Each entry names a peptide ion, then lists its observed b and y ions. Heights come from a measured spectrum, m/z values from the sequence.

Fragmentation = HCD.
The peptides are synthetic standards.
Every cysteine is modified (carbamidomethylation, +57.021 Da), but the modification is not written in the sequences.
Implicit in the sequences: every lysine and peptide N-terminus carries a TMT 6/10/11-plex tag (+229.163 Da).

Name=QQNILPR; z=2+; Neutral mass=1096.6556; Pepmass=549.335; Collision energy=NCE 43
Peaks
826.498 <140> [b5]
740.441 <120> [y6]
713.414 <470> [b4]
612.383 <80> [y5]
600.330 <1000> [b3]
498.340 <50> [y4]
486.287 <300> [b2]
385.256 <100> [y3]
358.229 <290> [b1]
272.172 <350> [y2]
175.119 <360> [y1]

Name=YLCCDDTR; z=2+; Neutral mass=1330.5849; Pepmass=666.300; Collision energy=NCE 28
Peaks
1157.480 <40> [b7]
1056.433 <490> [b6]
941.406 <180> [b5]
939.366 <90> [y7]
826.282 <40> [y6]
506.318 <80> [b2]
393.234 <140> [b1]
391.194 <280> [y3]
276.167 <1000> [y2]
175.119 <90> [y1]

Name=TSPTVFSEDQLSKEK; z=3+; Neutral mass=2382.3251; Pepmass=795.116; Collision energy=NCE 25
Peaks
1521.763 <10> [b12]
1321.647 <20> [b10]
1305.778 <10> [y7]
1193.589 <220> [b9]
1078.562 <100> [b8]
1062.692 <20> [y5]
1027.065 <180> [y14 2+]
1004.536 <160> [b14 2+]
983.549 <260> [y13 2+]
949.608 <100> [y4]
940.014 <70> [b13 2+]
935.022 <10> [y12 2+]
884.498 <30> [y11 2+]
862.487 <60> [b6]
834.964 <90> [y10 2+]
761.430 <80> [y9 2+]
717.914 <40> [y8 2+]
715.419 <180> [b5]
653.393 <170> [y7 2+]
616.350 <40> [b4]
595.879 <1000> [y6 2+]
531.850 <90> [y5 2+]
505.318 <90> [y2]
475.308 <110> [y4 2+]
431.792 <40> [y3 2+]
418.250 <240> [b2]
376.276 <200> [y1]
331.218 <190> [b1]

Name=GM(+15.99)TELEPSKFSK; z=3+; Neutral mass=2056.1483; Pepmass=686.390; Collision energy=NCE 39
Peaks
1280.761 <20> [y7]
1151.719 <122> [y6]
1054.666 <20> [y5]
906.444 <61> [b6]
812.472 <102> [y10 2+]
777.401 <20> [b5]
761.948 <326> [y9 2+]
697.426 <122> [y8 2+]
664.317 <61> [b4]
640.884 <122> [y7 2+]
610.376 <245> [y3]
576.363 <1000> [y6 2+]
535.275 <20> [b3]
527.837 <20> [y5 2+]
484.321 <102> [y4 2+]
463.308 <224> [y2]
434.227 <20> [b2]
376.276 <204> [y1]
287.192 <184> [b1]

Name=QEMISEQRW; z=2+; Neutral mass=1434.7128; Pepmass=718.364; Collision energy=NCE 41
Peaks
1078.499 <110> [y8]
1075.529 <120> [b7]
949.456 <120> [y7]
947.471 <160> [b6]
818.416 <320> [y6]
731.396 <400> [b4]
705.331 <80> [y5]
618.312 <1000> [b3]
616.319 <50> [b8 2+]
489.257 <410> [y3]
487.271 <1000> [b2]
361.198 <90> [y2]
358.229 <400> [b1]
205.097 <90> [y1]

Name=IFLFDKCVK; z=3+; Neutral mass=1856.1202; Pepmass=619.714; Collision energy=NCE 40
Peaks
1514.880 <30> [y8]
1367.812 <30> [y7]
1254.728 <80> [y6]
1107.660 <80> [y5]
992.633 <70> [y4]
865.502 <540> [b5]
757.944 <430> [y8 2+]
750.475 <200> [b4]
741.433 <50> [b8 2+]
691.899 <100> [b7 2+]
684.410 <200> [y7 2+]
635.375 <390> [y3]
627.868 <200> [y6 2+]
611.884 <70> [b6 2+]
603.407 <420> [b3]
554.333 <100> [y5 2+]
496.820 <970> [y4 2+]
490.323 <710> [b2]
475.344 <260> [y2]
376.276 <650> [y1]
343.254 <1000> [b1]

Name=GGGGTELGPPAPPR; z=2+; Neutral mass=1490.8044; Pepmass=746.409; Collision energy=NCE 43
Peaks
1205.627 <45> [y13]
1148.606 <34> [y12]
1123.594 <57> [b11]
1091.584 <34> [y11]
1052.557 <34> [b10]
1034.563 <23> [y10]
955.505 <91> [b9]
933.515 <45> [y9]
858.452 <932> [b8]
804.473 <295> [y8]
801.430 <307> [b7]
691.389 <182> [y7]
688.346 <1000> [b6]
634.367 <239> [y6]
559.304 <261> [b5]
537.314 <80> [y5]
458.256 <125> [b4]
440.262 <57> [y4]
401.235 <114> [b3]
369.224 <557> [y3]
344.213 <102> [b2]
287.192 <159> [b1]
272.172 <125> [y2]
175.119 <341> [y1]

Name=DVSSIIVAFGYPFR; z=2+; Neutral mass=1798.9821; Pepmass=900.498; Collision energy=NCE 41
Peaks
1625.878 <30> [b13]
1455.799 <200> [y13]
1356.731 <170> [y12]
1269.699 <90> [y11]
1218.693 <40> [b10]
1182.667 <70> [y10]
1161.672 <30> [b9]
1069.583 <160> [y9]
1014.603 <140> [b8]
956.499 <140> [y8]
943.566 <220> [b7]
857.430 <150> [y7]
844.498 <550> [b6]
786.393 <100> [y6]
731.414 <660> [b5]
639.325 <120> [y5]
618.330 <570> [b4]
582.303 <90> [y4]
531.298 <250> [b3]
444.266 <240> [b2]
419.240 <250> [y3]
345.197 <1000> [b1]
322.187 <20> [y2]
175.119 <350> [y1]

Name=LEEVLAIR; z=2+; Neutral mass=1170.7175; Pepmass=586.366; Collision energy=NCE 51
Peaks
829.478 <20> [y7]
813.492 <80> [b5]
700.408 <420> [b4]
601.339 <1000> [b3]
571.393 <80> [y5]
472.297 <380> [b2]
359.240 <50> [y3]
343.254 <200> [b1]
288.203 <60> [y2]
175.119 <590> [y1]

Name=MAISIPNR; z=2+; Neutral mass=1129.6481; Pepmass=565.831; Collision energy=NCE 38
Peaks
770.452 <360> [y7]
745.448 <330> [b5]
699.415 <180> [y6]
632.364 <1000> [b4]
586.331 <200> [y5]
545.332 <400> [b3]
499.299 <80> [y4]
432.248 <420> [b2]
386.215 <340> [y3]
361.211 <380> [b1]
289.162 <20> [y2]
175.119 <570> [y1]